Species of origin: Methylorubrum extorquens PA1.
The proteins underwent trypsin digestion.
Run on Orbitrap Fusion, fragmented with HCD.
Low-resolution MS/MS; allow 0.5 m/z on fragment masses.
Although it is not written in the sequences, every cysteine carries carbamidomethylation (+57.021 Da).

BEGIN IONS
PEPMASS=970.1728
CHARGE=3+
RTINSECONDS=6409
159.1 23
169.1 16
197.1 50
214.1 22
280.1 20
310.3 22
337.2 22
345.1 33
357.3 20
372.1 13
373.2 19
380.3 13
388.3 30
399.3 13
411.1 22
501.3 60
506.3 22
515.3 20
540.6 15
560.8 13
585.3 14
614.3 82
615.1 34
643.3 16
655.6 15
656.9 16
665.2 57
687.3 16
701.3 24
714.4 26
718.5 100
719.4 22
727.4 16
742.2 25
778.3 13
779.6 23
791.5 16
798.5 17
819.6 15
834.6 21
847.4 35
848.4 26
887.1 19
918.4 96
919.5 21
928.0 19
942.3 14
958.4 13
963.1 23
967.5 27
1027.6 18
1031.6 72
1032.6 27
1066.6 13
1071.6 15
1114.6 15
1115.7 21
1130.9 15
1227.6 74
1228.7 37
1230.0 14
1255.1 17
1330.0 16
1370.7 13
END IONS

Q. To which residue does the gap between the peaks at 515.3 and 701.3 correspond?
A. The interval measures 186.0 and matches tryptophan (W), residue mass 186.1.

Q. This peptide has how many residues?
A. Length: 27 residues.

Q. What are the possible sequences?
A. VSDAAAWWQVVNGPVTPVIAEPDFIAR [firm]

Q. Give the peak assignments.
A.
* 159.1 = immonium W
* 169.1 = b2-H2O
* 373.2 = b4
* 506.3 = y4
* 515.3 = b6
* 614.3 = y11²⁺
* 665.2 = y12²⁺
* 701.3 = b7
* 714.4 = y13²⁺
* 718.5 = y6
* 719.4 = y6+i
* 791.5 = y15²⁺
* 847.4 = y7
* 918.4 = y8
* 919.5 = y8+i
* 1031.6 = y9
* 1032.6 = y9+i
* 1114.6 = b10
* 1227.6 = y11
* 1228.7 = y11+i

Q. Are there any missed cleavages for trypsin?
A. There are none.

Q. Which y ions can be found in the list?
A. y4, y6, y7, y8, y9, y11, y12, y13 and y15.